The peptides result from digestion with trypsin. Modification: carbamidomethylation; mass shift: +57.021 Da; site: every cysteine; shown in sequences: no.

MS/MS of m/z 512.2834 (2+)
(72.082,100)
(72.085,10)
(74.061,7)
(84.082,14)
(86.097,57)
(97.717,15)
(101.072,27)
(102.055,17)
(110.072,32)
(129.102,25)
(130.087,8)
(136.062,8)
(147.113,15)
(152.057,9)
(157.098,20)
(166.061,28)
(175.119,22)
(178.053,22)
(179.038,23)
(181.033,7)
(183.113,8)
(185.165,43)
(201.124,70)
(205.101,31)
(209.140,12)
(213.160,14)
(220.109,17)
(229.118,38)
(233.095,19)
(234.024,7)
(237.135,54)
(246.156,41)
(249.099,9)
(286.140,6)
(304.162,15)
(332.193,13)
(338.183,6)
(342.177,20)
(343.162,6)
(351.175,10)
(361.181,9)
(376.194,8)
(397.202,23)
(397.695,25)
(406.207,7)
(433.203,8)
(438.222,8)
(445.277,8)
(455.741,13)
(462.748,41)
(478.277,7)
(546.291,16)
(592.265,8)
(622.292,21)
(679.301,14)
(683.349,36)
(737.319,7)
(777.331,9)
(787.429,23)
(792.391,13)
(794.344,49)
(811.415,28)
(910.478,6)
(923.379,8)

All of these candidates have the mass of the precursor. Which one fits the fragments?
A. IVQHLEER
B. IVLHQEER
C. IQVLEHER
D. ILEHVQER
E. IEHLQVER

A, peptide IVQHLEER.

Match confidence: confident, 99%
Matched peaks:
- y1, 175.12
- y2, 304.16
- y3, 433.20
- y4, 546.29
- y5, 683.35
- y5++, 342.18
- y6, 811.42
- y6++, 406.21
- y7, 910.48
- y7++, 455.74
- b2, 213.16
- b4, 478.28
- y6-H2O++, 397.20
- y6-NH3++, 397.70
- a2, 185.17
- V immonium, 72.08
- L/I immonium, 86.10
- Q immonium, 101.07
- E immonium, 102.06
- H immonium, 110.07